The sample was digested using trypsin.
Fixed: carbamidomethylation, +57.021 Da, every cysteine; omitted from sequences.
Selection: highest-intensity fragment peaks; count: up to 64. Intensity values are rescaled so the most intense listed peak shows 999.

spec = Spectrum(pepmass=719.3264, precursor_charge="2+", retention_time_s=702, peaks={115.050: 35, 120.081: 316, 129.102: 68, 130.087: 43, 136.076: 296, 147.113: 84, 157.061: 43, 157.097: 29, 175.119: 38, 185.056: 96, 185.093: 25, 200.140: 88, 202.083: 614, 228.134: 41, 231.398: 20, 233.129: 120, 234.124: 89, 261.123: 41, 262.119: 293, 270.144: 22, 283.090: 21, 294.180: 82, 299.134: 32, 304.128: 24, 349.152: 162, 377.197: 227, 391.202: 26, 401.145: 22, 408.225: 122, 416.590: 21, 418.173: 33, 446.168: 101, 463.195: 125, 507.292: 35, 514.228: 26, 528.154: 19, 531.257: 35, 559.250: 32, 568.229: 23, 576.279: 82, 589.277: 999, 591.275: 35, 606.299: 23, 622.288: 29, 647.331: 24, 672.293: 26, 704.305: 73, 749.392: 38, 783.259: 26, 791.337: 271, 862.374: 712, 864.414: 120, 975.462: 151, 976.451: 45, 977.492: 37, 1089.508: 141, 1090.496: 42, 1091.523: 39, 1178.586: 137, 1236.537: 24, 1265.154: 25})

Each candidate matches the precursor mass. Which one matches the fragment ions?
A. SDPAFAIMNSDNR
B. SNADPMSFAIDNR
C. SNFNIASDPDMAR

SNFNIASDPDMAR (C). Ion matches (b and y): 1 for A, 2 for B and 12 for C.

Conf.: 99%
Fragment assignments: 120.08 is imm. F; 175.12 is y1+; 185.06 is b2-NH3+; 200.14 is NI-CO internal; 202.08 is b2+; 228.13 is NI internal; 234.12 is NF-CO internal; 262.12 is NF internal; 349.15 is b3+; 377.20 is y3+; 446.17 is b4-NH3+; 463.20 is b4+; 559.25 is b5-NH3+; 576.28 is b5+; 589.28 is y5+; 704.31 is y6+; 791.34 is y7+; 862.37 is y8+; 975.46 is y9+; 1089.51 is y10+
Probable second peptide in the scan: YPSNLDNQVNFK, 2+, precursor 719.85. Ions: 147.11 is y1+; 261.12 is b2+; 294.18 is y2+; 408.23 is y3+; 507.29 is y4+; 749.39 is y6+; 1178.59 is y10+